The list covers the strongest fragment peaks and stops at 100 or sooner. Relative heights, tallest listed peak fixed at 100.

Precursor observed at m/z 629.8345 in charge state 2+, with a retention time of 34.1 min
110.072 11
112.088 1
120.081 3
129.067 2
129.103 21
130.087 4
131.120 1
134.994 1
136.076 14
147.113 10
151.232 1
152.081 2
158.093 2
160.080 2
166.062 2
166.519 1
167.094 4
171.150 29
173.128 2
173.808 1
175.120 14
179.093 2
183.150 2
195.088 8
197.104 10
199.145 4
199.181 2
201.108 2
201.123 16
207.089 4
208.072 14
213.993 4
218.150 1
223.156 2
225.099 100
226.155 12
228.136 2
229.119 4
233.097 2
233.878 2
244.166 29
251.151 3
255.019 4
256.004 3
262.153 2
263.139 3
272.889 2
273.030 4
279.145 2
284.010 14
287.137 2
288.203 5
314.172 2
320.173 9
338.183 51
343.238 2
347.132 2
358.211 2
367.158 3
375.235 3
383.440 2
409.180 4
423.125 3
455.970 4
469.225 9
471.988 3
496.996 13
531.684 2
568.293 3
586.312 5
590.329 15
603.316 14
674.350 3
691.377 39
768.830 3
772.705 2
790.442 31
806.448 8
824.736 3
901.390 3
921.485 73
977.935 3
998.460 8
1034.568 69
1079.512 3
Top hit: SHLMVTSQSLR (high)
Modifications: none
Molecular formula: C52H91N17O17S
Theoretical neutral mass: 1257.6500 Da
Mass error: +3.6 ppm
Source protein: DCC-interacting protein 13-beta (APPL2, Q8NEU8)
Location: 535-545
Organism: Homo sapiens
Peak labels:
| m/z | ion |
|---|---|
| 110.072 | immonium H |
| 112.088 | immonium R-17 |
| 158.093 | y1-17 |
| 173.128 | VT-28 internal |
| 175.120 | y1 |
| 197.104 | a2 |
| 201.123 | VT internal |
| 207.089 | b2-18 |
| 223.156 | HL-28 internal |
| 225.099 | b2 |
| 251.151 | HL internal |
| 288.203 | y2 |
| 320.173 | b3-18 |
| 338.183 | b3 |
| 358.211 | y3-17 |
| 375.235 | y3 |
| 469.225 | b4 |
| 568.293 | b5 |
| 586.312 | y10^2 |
| 590.329 | y5 |
| 674.350 | y6-17 |
| 691.377 | y6 |
| 790.442 | y7 |
| 921.485 | y8 |
| 1034.568 | y9 |

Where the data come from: The origin of the sample is Homo sapiens. Acquired with HCD fragmentation.